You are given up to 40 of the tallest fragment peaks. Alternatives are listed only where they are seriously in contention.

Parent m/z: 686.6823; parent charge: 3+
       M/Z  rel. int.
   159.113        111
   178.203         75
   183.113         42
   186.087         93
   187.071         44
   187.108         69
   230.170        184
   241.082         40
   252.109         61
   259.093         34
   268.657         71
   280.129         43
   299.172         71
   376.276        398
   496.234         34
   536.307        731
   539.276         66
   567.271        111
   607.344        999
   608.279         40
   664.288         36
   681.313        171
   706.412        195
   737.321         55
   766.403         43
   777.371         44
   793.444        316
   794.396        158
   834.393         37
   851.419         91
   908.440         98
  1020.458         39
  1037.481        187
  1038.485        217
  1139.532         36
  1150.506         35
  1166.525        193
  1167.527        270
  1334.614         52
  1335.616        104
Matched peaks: y1 = 376.276, y2 = 536.307, y2++ = 268.657, y3 = 607.344, y4 = 706.412, y5 = 793.444, b2 = 186.087, b3 = 299.172, b5 = 567.271, b6 = 681.313, b7 = 794.396, b8 = 851.419, b9 = 908.440, b10 = 1037.481, b11 = 1166.525, b6-NH3 = 664.288, b7-NH3 = 777.371, b8-NH3 = 834.393, b10-NH3 = 1020.458, b13-H2O = 1334.614, a5 = 539.276, a7 = 766.403, internal-VS-CO = 159.113, internal-GE = 187.071, internal-VS = 187.108, internal-EE-H2O = 241.082, internal-HN = 252.109, internal-EE = 259.093, internal-NLMH = 496.234, whole tag = 230.170, b10 isotope = 1038.485, b11 isotope = 1167.527
Match: ANLMHNLGGEEVSVAC(+57.02)K(+229.16) (99%)
Modified residues: carbamidomethylation on C16 and a TMT 6/10/11-plex tag on K17; Theoretical neutral mass: 2057.0237 Da; Backbone bonds with an ion: 14 of 16; Order not fixed by the main ion series: A1-N2, M4-H5

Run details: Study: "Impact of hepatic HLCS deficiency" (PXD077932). The biological source of the sample is Mus musculus. Experimental condition: run type: fraction series; material: liver; genotype: Hlcs floxed; time: 24 h fasted; tmt mix: eGFP-injected control and iCre-injected Hlcs liver knockout; fraction: 17. The protease used was trypsin. Fragmentation: HCD; instrument: Orbitrap Fusion Lumos.